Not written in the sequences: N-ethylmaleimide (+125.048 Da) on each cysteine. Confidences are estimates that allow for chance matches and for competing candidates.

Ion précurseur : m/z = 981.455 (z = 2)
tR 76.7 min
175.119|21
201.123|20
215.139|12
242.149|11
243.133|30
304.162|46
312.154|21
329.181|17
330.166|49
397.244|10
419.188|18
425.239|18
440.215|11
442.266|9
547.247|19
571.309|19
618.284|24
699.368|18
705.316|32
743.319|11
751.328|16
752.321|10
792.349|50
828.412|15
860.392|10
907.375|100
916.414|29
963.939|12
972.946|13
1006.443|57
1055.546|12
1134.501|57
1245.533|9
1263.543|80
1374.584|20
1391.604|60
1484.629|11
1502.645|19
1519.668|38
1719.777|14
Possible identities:
#1 IESLQQEQVDSSAQDER (99%)
Formula: C78H128N24O35
Intensity explained: 90%
Cleavages seen: 15 of 16
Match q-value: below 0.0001
Organism: Drosophila melanogaster
Observed mass: 1960.895 Da
Residues whose order the peaks leave open: I1-E2
Assignments: 175.119 (y1) | 201.123 (internal-SL) | 215.139 (a2) | 242.149 (internal-LQ) | 243.133 (b2) | 304.162 (y2) | 312.154 (b3-H2O) | 329.181 (internal-SLQ) | 330.166 (b3) | 419.188 (y3) | 425.239 (b4-H2O) | 547.247 (y4) | 571.309 (b5) | 618.284 (y5) | 699.368 (b6) | 705.316 (y6) | 751.328 (y13-H2O 2+) | 792.349 (y7) | 828.412 (b7) | 860.392 (y15 2+) | 907.375 (y8) | 972.946 (prec-NH3 2+) | 1006.443 (y9) | 1055.546 (b9) | 1134.501 (y10) | 1245.533 (y11-H2O) | 1263.543 (y11) | 1374.584 (y12-NH3) | 1391.604 (y12) | 1502.645 (y13-NH3) | 1519.668 (y13) | 1719.777 (y15)

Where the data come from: The material is from Drosophila melanogaster. Sample conditions: strain: S2R+; material: cells; genotype: control knockdown (lacZ dsRNA). Proteins were subjected to digestion with trypsin. Tandem mass spectra were obtained on Q Exactive Plus by means of HCD fragmentation.